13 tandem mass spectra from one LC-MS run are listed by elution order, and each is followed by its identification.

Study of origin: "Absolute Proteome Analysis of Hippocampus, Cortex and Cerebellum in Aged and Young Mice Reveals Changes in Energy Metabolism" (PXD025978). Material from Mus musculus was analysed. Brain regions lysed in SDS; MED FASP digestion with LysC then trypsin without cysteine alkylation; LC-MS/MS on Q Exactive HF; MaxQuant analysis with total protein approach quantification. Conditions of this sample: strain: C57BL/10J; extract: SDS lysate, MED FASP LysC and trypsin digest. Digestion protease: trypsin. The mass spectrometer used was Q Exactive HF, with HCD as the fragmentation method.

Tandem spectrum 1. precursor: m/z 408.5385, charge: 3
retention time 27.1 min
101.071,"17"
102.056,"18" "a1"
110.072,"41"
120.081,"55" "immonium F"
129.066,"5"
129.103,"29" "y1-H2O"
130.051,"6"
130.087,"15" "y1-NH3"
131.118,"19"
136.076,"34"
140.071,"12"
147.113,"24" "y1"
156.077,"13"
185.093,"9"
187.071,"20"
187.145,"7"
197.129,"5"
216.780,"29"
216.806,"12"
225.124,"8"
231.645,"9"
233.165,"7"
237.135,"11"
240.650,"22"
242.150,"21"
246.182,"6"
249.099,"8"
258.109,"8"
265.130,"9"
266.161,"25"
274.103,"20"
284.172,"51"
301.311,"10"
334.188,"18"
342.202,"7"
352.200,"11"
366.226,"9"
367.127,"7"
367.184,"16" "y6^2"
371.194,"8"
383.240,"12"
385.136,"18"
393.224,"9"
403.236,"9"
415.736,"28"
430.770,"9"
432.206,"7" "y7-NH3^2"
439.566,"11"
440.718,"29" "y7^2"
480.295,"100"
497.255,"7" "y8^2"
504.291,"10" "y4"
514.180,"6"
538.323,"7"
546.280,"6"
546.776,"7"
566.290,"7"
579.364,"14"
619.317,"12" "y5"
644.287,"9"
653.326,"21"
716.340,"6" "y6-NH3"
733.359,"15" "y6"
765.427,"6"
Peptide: ETLFNDSRNK (99%)
Modified residues: none | Theoretical neutral mass: 1222.5942 Da | Bonds covered: 6 of 9 | Protein: GRIP1-associated protein 1 (Gripap1, Q8VD04) | Residues: 246-255

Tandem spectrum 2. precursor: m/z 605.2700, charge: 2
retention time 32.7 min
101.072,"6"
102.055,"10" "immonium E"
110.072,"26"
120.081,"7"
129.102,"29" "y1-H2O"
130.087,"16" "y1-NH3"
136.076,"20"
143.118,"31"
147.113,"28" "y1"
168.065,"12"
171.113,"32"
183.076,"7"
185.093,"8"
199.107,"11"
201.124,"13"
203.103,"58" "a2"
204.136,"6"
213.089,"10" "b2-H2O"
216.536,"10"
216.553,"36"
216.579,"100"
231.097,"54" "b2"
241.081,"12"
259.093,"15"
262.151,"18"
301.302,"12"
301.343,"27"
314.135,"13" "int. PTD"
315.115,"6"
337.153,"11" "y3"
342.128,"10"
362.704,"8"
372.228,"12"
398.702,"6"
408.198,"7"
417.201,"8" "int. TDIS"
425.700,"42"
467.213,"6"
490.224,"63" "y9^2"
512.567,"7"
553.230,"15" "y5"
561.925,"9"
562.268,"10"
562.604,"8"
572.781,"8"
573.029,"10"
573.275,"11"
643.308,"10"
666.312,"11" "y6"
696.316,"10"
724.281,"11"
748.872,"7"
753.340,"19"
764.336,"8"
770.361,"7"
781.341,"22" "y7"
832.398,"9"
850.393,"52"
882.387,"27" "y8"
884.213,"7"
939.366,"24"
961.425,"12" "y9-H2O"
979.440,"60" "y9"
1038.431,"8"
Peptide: TEPTDISESCK (99%)
Modified residues: none | Theoretical neutral mass: 1208.5231 Da | Bonds covered: 7 of 10 | Protein: E3 ubiquitin-protein ligase TRIM33 (Trim33, Q99PP7) | Residues: 855-865

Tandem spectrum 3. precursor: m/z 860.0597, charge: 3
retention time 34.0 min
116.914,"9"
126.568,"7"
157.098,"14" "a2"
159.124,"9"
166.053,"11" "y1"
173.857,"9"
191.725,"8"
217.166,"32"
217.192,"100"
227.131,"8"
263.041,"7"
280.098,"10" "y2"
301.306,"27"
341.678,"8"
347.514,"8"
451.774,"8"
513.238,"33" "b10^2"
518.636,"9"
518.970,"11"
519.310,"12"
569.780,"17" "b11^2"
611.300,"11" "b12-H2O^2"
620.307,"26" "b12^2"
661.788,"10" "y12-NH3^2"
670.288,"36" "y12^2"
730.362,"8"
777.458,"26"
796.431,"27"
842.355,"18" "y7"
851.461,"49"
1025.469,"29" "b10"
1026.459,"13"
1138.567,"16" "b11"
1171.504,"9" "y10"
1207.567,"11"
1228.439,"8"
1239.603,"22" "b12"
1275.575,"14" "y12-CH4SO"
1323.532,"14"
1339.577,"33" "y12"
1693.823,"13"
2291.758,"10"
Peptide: SPPREGSQGELTPANSQSRMSTNM(+15.99) (90%)
Modified residues: oxidation on M24 | Theoretical neutral mass: 2577.1548 Da | Bonds covered: 7 of 23 | Protein: COP9 signalosome complex subunit 1 (Gps1, Q99LD4) | Residues: 448-471

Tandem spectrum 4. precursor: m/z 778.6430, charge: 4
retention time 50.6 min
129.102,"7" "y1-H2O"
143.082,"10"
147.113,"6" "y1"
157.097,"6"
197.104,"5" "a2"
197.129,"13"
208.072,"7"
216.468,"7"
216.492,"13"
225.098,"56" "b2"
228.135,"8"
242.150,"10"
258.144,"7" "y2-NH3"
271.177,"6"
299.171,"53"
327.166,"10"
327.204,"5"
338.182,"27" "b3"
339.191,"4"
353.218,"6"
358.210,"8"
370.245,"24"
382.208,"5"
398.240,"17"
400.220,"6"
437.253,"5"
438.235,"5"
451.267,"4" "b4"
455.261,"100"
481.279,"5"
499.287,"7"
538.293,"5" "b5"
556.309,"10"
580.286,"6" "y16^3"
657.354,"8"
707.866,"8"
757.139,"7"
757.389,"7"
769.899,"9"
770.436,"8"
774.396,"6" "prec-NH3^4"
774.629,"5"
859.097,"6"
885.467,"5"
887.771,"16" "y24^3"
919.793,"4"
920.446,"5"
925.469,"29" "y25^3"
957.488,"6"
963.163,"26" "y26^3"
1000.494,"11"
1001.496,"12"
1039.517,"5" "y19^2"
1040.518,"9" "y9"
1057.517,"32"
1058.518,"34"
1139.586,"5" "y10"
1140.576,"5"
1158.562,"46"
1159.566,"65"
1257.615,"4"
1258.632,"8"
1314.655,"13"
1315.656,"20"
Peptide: SHILSPRNEPLEDAEANVVGSERAQHQK (90%)
Modified residues: none | Theoretical neutral mass: 3110.5493 Da | Bonds covered: 9 of 27 | Protein: Neurabin-1 (Ppp1r9a, H3BJD6) | Residues: 335-362

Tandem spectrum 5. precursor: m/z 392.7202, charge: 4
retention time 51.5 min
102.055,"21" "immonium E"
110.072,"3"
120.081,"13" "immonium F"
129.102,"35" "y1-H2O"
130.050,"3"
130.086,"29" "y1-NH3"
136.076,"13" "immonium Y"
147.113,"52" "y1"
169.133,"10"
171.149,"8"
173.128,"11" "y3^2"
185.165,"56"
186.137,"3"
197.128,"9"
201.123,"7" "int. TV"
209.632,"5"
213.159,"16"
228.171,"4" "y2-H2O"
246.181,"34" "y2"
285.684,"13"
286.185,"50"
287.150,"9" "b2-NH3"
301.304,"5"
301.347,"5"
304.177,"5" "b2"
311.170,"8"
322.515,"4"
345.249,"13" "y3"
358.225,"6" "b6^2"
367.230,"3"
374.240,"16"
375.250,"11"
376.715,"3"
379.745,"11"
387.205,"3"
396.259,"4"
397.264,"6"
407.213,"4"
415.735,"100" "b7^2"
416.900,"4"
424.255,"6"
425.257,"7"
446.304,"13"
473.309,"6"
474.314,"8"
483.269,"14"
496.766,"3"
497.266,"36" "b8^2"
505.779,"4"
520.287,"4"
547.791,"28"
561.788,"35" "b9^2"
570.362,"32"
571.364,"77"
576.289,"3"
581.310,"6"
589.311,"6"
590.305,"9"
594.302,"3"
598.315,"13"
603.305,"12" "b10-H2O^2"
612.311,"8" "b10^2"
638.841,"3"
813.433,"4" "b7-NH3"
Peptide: FRAALRDYETVVK (99%)
Modified residues: none | Theoretical neutral mass: 1566.8518 Da | Bonds covered: 8 of 12 | Protein: Serine/threonine-protein phosphatase 5 (Ppp5c, Q60676) | Residues: 112-124

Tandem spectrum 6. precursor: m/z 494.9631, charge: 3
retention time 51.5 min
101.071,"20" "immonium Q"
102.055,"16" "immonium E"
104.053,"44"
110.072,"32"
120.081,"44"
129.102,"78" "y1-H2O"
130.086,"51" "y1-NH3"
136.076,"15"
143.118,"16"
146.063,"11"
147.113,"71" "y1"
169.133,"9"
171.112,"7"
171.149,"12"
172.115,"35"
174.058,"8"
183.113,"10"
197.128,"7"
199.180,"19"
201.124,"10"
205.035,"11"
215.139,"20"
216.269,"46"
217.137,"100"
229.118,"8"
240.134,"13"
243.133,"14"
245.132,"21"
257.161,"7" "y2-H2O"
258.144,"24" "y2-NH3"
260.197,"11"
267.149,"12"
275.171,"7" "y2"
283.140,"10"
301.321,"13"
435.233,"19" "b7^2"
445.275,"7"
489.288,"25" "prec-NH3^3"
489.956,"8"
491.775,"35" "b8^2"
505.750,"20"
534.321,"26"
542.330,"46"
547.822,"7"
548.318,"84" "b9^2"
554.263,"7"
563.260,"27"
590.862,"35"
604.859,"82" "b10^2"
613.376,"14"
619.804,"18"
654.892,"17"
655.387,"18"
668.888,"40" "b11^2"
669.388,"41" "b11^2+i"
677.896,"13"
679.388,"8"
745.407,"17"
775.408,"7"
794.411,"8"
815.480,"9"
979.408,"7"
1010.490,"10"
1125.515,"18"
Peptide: RANERLELLLQK (90%)
Modified residues: none | Theoretical neutral mass: 1481.8678 Da | Bonds covered: 5 of 11
Probable second peptide in the scan: MLLDSEDHPGQLK, 3+, precursor 494.92. Ions: b2 245.132, y2 260.197, y4 445.275, y5 542.330, y6 679.388, y7 794.411, y9 1010.490, y10 1125.515

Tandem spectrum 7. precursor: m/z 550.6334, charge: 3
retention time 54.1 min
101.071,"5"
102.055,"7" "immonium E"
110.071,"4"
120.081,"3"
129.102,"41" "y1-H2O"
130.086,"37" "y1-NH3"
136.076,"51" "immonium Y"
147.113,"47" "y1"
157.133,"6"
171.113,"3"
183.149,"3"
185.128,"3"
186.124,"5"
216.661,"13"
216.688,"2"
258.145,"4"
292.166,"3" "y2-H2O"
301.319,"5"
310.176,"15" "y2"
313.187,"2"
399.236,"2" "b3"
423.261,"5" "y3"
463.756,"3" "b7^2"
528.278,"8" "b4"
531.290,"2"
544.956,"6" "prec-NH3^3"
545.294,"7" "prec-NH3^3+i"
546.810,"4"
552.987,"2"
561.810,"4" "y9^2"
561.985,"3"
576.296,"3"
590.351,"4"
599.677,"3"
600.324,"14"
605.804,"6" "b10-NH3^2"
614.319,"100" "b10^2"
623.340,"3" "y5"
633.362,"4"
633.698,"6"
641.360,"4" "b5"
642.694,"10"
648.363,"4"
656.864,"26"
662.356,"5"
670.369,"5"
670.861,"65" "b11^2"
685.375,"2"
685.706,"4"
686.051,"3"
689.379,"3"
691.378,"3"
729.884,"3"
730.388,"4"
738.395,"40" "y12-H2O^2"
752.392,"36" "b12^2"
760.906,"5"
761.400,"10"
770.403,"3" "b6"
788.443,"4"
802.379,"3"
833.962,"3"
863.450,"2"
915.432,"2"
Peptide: RLEELERTAELYK (99%)
Modified residues: none | Theoretical neutral mass: 1648.8784 Da | Bonds covered: 9 of 12

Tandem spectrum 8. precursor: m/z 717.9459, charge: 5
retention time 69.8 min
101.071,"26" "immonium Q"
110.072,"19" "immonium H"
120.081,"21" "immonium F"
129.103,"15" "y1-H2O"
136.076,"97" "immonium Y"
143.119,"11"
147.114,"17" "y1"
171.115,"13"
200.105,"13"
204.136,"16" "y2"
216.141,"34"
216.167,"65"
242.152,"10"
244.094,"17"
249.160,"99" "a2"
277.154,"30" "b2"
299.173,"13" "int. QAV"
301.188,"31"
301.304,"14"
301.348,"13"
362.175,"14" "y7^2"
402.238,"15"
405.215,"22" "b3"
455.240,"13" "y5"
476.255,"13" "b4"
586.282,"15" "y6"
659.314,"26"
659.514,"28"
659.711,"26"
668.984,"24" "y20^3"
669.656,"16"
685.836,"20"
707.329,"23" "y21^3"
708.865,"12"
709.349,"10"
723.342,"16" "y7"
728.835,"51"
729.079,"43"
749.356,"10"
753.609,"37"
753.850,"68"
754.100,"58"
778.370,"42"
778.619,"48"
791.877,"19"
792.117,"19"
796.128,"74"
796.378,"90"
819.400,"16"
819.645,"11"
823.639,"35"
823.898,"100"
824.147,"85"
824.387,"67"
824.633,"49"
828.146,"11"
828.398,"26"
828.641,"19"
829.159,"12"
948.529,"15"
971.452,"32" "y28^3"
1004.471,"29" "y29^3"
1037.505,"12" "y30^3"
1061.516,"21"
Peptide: YLQAVVSSMPRYADSSGRNTLSSFSSAHMGGHGK (90%)
Modified residues: none | Theoretical neutral mass: 3584.6889 Da | Bonds covered: 12 of 33 | Protein: Myotubularin-related protein 5 (Sbf1, Q6ZPE2) | Residues: 1244-1277

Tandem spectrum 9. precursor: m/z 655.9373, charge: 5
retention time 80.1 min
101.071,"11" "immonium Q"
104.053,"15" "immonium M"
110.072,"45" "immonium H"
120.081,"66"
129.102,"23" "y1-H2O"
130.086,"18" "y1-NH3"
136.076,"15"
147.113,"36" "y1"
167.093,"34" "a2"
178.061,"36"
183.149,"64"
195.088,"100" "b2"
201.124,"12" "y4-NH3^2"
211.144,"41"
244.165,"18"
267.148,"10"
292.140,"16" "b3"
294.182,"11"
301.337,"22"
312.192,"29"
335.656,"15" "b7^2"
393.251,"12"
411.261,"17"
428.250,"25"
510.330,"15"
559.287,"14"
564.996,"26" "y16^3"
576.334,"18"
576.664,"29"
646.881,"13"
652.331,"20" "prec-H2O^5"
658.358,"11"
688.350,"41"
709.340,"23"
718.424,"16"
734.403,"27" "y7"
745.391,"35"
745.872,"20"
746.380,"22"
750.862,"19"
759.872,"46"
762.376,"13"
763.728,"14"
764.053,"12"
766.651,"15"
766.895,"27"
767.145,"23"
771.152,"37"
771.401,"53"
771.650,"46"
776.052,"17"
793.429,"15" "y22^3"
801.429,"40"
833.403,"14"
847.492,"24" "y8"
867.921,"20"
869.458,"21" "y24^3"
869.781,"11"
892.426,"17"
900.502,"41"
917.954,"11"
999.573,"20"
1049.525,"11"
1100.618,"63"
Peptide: GHPGPHSPMLDLDNDVRPSVLGHLSQTASLK (90%)
Modified residues: none | Theoretical neutral mass: 3274.6517 Da | Bonds covered: 8 of 30 | Protein: Exocyst complex component 2 (Exoc2, Q9D4H1) | Residues: 398-428

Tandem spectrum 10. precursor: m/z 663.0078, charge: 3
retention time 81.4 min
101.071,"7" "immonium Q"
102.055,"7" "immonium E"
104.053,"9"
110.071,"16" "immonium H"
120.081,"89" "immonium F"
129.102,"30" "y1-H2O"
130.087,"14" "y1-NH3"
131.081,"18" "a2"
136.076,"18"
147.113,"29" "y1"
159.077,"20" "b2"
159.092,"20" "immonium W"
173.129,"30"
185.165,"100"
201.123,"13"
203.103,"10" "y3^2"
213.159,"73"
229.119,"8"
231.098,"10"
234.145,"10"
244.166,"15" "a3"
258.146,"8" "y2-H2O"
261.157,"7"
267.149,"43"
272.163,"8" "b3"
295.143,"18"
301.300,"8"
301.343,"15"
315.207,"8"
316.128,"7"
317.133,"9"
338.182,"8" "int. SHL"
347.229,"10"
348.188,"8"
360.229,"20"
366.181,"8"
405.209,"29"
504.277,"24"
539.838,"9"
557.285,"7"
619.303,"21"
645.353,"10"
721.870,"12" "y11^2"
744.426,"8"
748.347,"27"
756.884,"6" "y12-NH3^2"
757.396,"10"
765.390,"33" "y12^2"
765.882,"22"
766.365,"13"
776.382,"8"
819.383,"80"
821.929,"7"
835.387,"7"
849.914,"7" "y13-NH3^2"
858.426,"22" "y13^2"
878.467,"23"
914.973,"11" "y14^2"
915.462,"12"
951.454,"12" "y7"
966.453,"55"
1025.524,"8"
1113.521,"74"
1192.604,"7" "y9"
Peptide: SALWSHLLQFQDREEK (99%)
Modified residues: none | Theoretical neutral mass: 1985.9959 Da | Bonds covered: 8 of 15 | Protein: DENN domain-containing protein 5B (Dennd5b, A2RSQ0) | Residues: 800-815

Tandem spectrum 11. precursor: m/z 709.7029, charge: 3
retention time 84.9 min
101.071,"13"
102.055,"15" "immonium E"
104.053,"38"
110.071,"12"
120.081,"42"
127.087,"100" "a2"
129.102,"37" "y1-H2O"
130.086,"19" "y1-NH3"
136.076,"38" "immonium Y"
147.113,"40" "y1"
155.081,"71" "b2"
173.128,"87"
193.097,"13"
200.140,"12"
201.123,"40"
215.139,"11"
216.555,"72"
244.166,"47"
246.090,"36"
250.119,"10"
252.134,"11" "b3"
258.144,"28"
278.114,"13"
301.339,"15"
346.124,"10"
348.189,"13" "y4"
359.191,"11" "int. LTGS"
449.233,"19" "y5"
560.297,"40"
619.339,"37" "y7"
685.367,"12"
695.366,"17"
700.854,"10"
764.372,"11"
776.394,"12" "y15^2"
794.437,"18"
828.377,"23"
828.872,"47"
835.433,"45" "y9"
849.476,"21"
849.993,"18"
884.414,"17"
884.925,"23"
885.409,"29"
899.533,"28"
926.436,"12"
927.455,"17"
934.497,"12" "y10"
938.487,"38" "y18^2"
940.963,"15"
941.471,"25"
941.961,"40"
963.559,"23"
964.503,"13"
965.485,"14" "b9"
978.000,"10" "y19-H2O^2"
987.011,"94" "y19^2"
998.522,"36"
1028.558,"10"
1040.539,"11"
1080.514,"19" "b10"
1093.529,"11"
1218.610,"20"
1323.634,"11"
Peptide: GPPPARPEYDLVCIGLTGSGK (99%)
Modified residues: none | Theoretical neutral mass: 2126.0830 Da | Bonds covered: 11 of 20 | Protein: ADP-ribosylation factor-like protein 15 (Arl15, Q8BGR6) | Residues: 25-45

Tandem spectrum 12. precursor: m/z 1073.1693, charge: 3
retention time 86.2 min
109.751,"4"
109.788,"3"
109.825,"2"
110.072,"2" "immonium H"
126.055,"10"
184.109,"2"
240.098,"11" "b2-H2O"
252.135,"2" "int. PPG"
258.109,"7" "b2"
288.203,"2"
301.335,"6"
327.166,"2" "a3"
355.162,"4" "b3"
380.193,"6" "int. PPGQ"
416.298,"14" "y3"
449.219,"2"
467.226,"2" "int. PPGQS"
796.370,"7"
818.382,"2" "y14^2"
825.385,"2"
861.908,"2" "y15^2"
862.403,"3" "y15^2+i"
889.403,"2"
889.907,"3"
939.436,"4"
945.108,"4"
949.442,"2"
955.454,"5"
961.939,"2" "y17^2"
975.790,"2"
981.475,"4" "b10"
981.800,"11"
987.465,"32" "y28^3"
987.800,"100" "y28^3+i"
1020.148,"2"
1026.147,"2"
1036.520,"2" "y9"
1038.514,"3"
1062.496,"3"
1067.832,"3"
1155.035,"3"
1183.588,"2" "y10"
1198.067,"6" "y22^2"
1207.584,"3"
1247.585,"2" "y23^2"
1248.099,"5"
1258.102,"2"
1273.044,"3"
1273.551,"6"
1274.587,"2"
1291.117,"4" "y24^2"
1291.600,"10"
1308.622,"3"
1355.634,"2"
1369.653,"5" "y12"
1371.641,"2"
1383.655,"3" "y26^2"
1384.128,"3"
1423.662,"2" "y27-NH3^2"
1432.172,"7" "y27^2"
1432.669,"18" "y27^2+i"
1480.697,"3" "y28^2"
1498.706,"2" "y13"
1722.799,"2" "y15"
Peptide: (+42.01)-TNPPGQSVSANTVAESHEGEFGCTLMDLRK (99%)
Modified residues: acetylation on the N-terminus | Theoretical neutral mass: 3216.4816 Da | Bonds covered: 15 of 29 | Protein: Plasma membrane calcium-transporting ATPase 4 (Atp2b4, Q6Q477) | Residues: 2-31

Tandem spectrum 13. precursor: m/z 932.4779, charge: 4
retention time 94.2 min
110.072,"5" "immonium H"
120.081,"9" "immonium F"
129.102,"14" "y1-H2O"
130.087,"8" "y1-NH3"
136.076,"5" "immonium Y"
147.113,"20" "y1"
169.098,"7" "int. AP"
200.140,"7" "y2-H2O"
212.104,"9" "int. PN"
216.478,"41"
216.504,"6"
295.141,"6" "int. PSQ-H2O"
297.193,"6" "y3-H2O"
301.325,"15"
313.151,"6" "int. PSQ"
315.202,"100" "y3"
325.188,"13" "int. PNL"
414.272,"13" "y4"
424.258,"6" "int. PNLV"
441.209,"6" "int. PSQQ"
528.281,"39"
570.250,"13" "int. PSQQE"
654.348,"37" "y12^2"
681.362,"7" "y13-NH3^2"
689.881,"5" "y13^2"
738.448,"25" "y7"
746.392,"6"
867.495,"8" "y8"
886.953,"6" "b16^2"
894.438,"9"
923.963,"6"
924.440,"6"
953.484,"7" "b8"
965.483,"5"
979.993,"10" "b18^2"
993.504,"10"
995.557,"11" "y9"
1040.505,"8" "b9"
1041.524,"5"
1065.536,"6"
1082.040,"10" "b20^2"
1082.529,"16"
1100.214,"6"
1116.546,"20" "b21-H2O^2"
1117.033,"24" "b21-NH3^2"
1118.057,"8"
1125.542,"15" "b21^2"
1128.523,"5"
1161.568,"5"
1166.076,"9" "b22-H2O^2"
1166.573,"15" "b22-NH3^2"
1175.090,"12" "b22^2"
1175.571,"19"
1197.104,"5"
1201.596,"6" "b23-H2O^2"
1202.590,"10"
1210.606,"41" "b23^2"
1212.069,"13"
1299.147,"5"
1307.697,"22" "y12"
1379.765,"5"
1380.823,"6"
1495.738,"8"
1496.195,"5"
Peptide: KYELTGNFSPVASLQHADGFSVAPSQQEPNLVPAK (90%)
Modified residues: none | Theoretical neutral mass: 3725.8689 Da | Bonds covered: 14 of 34 | Protein: Tyrosine-protein kinase (Abl2, F8VQH0) | Residues: 683-717